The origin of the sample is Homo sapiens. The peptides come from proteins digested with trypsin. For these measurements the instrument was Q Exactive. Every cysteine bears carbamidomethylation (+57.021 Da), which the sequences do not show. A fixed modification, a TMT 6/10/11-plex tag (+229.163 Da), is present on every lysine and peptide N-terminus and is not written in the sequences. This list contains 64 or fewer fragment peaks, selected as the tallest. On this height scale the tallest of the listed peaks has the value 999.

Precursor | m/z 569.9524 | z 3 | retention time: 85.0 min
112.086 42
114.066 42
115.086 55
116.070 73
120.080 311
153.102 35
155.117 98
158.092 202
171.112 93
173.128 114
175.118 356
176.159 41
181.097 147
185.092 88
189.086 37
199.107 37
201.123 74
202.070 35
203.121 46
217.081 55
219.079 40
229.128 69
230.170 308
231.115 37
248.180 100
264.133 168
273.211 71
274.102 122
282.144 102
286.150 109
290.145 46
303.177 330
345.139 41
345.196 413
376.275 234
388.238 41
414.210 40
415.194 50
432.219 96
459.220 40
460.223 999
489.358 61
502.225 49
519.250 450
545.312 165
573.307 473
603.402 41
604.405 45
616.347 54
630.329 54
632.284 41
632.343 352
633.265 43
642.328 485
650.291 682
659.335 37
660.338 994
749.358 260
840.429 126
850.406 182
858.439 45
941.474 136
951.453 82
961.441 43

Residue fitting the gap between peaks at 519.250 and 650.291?
Here the gap is 131.041, a match for methionine (M) with its residue mass of 131.040.

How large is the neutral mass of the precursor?
M = (m/z − 1.00728) × 3 = 1706.835 Da.

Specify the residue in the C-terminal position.
R, arginine.

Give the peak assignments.
175.118: y1 +R, 303.177: y3 +GA, 432.219: y4 +E, 519.250: y5 +S, 650.291: y6 +M, 749.358: y7 +V, 850.406: y8 +T, 951.453: y9 +T, 345.196: b1 +N(deam), 460.223: b2 +D, 573.307: b3 +L, 660.338: b4 +S, 858.439: b6 +PT, 158.092: y1-NH3, 229.128: y2-NH3, 286.150: y3-NH3, 414.210: y4-H2O, 415.194: y4-NH3, 502.225: y5-NH3, 632.284: y6-H2O, 633.265: y6-NH3, 642.328: b4-H2O, 840.429: b6-H2O, 941.474: b7-H2O, 545.312: a3, 632.343: a4, 171.112: internal-PT-CO, 173.128: internal-LS-CO, 181.097: internal-PT-H2O, 185.092: internal-SP, 189.086: internal-SE-CO, 199.107: internal-PT, 201.123: internal-LS, 203.121: internal-VM-CO, 217.081: internal-SE, 219.079: internal-MS, 231.115: internal-VM, 274.102: internal-SEG, 345.139: internal-SEGA, 112.086: immonium R-NH3, 230.170: intact tag

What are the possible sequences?
N(deam)DLSPTTVMSEGAR (confidence 99%)